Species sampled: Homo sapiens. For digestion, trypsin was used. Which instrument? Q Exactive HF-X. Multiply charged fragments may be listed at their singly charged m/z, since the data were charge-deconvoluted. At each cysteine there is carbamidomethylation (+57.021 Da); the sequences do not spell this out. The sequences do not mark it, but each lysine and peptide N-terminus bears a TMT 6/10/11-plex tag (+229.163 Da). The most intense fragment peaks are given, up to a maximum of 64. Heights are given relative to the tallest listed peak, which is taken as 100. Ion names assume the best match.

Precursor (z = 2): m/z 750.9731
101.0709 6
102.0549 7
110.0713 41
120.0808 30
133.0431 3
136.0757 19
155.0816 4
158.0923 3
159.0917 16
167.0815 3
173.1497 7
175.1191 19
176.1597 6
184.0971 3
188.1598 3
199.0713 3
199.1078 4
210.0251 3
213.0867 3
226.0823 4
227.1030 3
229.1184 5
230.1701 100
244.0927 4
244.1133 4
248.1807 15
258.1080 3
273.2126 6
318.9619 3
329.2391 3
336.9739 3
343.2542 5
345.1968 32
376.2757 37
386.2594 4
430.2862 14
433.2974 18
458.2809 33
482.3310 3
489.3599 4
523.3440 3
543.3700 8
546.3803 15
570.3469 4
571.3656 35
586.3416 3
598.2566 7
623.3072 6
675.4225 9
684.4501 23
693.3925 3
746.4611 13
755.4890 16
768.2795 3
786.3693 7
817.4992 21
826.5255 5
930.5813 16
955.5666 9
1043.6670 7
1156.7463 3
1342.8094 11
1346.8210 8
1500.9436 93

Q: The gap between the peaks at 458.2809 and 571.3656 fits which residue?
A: With a residue mass of 113.0841, leucine or isoleucine (L/I) matches the gap of 113.0847.

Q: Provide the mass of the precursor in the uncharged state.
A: The m/z less the proton mass (1.00728), all multiplied by 2, is 1499.932 Da.

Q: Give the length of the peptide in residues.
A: It contains 10 residues.

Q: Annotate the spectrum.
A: {"376.28": "y1 +K", "433.30": "y2 +G", "546.38": "y3 +L", "675.42": "y4 +E", "746.46": "y5 +A", "817.50": "y6 +A", "930.58": "y7 +L", "1043.67": "y8 +L", "1156.75": "y9 +L", "345.20": "b1 +D", "458.28": "b2 +L", "571.37": "b3 +L", "684.45": "b4 +L", "755.49": "b5 +A", "826.53": "b6 +A", "955.57": "b7 +E", "430.29": "a2", "543.37": "a3", "1500.94": "precursor", "102.05": "imm. E", "230.17": "intact tag"}

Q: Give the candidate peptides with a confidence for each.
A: {"DLLLAAELGK": "99%"}

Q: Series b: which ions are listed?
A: b1, b2, b3, b4, b5, b6 and b7.

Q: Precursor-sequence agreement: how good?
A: Against the calculated m/z of 750.9737, the error is -0.8 ppm.

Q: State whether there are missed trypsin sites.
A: No, none.

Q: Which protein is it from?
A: BICD family-like cargo adapter 2 (BICDL2, A1A5D9), residues 60 to 69.